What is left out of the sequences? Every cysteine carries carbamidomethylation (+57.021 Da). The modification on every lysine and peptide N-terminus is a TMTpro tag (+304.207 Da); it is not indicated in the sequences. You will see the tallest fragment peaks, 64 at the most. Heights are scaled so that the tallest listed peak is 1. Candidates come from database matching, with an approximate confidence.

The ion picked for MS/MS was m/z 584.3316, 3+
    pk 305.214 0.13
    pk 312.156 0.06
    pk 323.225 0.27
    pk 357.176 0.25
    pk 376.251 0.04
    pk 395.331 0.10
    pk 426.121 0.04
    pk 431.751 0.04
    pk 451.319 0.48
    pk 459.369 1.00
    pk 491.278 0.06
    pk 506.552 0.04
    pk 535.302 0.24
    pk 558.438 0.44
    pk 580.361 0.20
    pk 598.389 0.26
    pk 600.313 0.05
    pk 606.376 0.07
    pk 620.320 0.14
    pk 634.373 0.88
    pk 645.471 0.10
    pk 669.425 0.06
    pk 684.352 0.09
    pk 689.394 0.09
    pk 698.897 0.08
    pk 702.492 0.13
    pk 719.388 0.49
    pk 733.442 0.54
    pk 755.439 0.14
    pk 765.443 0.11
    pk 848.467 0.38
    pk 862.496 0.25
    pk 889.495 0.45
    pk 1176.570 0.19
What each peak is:
tag ion	305.214
b1	376.251
y5 2+	431.751
y1	451.319
b2	491.278
y2	580.361
b3	620.320
b4	719.388
y4	765.443
y5	862.496
b6	889.495
Best candidate: ADEVVAPGQEK
Probability correct: 0.99
Mods: only the fixed ones
Chemical formula: C64[13C]14H129N15[15N]4O25
Monoisotopic mass: 1749.9758 Da
Precursor error: -1.6 ppm
Observed mass: 1749.973 Da
Order not shown by the fragments: V5-A6, G8-Q9

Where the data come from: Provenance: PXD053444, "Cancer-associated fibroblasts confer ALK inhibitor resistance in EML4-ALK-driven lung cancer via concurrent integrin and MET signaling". organism=Homo sapiens. Urea lysis, reduction/alkylation, Lys-C digestion, TMTpro 16-plex labelling, pooling, high-pH reversed-phase fractionation into 24 concatenated fractions; nanoLC C18 120-min gradient, Q Exactive HF-X, top-20 DDA. Conditions of this sample: run type: fraction series; extract: whole proteome (no phospho-enrichment); tmt channels: vehicle (DMSO) or ALK inhibitor (AL1), monoculture or coculture with fibroblasts, 4 replicates each; fraction: 07.